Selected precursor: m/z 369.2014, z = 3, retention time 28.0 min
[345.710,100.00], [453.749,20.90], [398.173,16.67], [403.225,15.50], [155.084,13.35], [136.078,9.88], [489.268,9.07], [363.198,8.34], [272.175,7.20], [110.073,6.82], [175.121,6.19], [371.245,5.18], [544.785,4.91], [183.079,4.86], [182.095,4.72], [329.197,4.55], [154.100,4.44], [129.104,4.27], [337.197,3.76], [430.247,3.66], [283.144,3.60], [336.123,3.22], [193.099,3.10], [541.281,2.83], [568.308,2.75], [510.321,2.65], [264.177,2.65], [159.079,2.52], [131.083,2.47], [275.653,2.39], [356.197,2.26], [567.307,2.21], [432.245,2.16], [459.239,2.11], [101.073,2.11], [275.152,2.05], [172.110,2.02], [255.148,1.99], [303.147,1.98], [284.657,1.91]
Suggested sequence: QATDYRVPR 0.99
Formula: C47H76N16O15
Calculated mass: 1104.5676 Da
Bonds covered: 8 of 8
Precursor neutral mass: 1104.582 Da
Fragment matches:
mz,ion
101.07,a1
136.08,imm(Y)
172.11,a2
175.12,y1
182.10,b2-H2O
183.08,b2-NH3
255.15,y2-NH3
264.18,y4^2
272.18,y2
283.14,b3-H2O
337.20,y5-NH3^2
345.71,y5^2
363.20,parent-H2O^3
371.25,y3
398.17,b4-H2O
403.23,y6^2
453.75,y7^2
489.27,y8^2
510.32,y4-NH3

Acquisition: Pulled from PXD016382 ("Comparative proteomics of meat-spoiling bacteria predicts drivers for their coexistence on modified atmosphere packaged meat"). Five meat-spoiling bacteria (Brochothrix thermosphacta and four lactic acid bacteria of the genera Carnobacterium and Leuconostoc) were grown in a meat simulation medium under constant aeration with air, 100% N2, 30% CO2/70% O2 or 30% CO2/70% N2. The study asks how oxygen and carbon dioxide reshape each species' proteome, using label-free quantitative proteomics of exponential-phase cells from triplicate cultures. Sample details: material: bacterial cells; medium: meat simulation medium; time: exponential growth phase. The protease here was trypsin. How were the spectra acquired? On Q Exactive HF-X, using HCD.